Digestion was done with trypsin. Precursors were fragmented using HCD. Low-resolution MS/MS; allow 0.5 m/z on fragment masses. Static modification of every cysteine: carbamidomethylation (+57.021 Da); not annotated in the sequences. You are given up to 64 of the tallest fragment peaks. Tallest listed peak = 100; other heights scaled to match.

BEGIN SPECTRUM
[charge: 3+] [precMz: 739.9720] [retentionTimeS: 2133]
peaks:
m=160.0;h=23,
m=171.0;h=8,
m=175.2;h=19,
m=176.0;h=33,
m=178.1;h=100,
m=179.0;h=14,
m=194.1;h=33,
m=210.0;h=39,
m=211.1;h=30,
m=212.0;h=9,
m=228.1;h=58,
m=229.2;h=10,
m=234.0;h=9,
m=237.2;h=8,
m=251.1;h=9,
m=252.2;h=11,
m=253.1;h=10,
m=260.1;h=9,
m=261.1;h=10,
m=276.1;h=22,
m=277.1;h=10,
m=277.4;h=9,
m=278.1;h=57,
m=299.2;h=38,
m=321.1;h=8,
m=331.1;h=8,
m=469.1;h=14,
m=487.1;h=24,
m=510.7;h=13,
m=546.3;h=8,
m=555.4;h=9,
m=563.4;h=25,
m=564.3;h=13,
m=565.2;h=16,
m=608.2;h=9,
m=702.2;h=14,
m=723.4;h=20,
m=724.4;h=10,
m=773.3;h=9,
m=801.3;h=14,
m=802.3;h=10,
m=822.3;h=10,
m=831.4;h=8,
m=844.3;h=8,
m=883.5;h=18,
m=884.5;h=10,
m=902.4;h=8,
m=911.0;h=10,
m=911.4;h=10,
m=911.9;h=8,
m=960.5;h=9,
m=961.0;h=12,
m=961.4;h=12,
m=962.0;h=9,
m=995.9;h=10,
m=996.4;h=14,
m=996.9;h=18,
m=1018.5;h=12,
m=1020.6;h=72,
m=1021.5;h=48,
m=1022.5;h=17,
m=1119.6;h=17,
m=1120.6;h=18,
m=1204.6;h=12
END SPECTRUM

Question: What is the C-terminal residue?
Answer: Arginine, written R.

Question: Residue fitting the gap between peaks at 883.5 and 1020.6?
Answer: The peaks are 137.1 apart, matching histidine (H) with residue mass 137.1.

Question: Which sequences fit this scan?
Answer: VQAVCCEDHVHCCPSGFR
Conf.: secure, 99%

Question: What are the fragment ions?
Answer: 175.2 = y1; 210.0 = b2-H2O; 228.1 = b2; 299.2 = b3; 510.7 = y8²⁺; 546.3 = y5-NH3; 563.4 = y5; 723.4 = y6; 724.4 = y6 iso1; 883.5 = y7; 884.5 = y7 iso1; 911.0 = y14²⁺; 960.5 = y15²⁺; 995.9 = y16²⁺; 1020.6 = y8; 1021.5 = y8 iso1; 1119.6 = y9

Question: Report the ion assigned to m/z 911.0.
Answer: The peak at m/z 911.0 comes from y14²⁺, that is, the last 14 residues (CCEDHVHCCPSGFR), charge 2+.

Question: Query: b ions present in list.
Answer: b2 and b3.

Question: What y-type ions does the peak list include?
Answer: y1, y5, y6, y7, y8, y9, y14, y15 and y16.

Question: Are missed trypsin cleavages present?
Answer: None present.